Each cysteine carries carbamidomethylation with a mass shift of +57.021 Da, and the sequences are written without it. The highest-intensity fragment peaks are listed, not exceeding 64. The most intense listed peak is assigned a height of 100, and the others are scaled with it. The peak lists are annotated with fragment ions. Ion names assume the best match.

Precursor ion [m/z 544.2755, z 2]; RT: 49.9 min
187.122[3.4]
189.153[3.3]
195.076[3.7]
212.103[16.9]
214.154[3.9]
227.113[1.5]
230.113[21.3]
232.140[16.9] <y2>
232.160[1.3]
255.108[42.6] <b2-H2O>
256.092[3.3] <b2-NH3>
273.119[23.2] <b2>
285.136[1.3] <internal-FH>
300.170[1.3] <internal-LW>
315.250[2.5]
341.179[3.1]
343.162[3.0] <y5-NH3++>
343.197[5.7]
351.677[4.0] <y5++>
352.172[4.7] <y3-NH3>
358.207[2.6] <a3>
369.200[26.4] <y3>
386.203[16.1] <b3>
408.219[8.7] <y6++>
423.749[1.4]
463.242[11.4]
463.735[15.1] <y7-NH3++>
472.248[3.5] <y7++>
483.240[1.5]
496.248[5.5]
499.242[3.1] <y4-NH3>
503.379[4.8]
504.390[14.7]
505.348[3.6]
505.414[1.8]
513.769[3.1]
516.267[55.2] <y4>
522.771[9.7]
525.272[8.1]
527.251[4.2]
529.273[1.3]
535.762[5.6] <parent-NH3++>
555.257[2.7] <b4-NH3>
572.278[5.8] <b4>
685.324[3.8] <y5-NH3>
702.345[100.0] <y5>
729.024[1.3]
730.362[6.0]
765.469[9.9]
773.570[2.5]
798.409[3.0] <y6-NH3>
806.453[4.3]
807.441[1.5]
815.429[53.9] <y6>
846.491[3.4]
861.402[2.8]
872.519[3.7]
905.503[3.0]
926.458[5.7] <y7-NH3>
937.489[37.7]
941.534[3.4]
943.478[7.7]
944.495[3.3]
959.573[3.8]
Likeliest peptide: (carb)-TQLWFHGR, near certain
Formula: C50H70N16O12
Precursor mass error: +0.5 ppm
Explained intensity: 64%
Organism: Homo sapiens
Neutral mass: 1086.536 Da

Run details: The sample under study is from Homo sapiens. Sample conditions: strain: BT-474; material: cultured breast cancer cells; extract: full proteome, hydrophilic strong anion exchange fractionation; fraction: 2. Peptides were generated by digestion with trypsin. Fragmentation = HCD.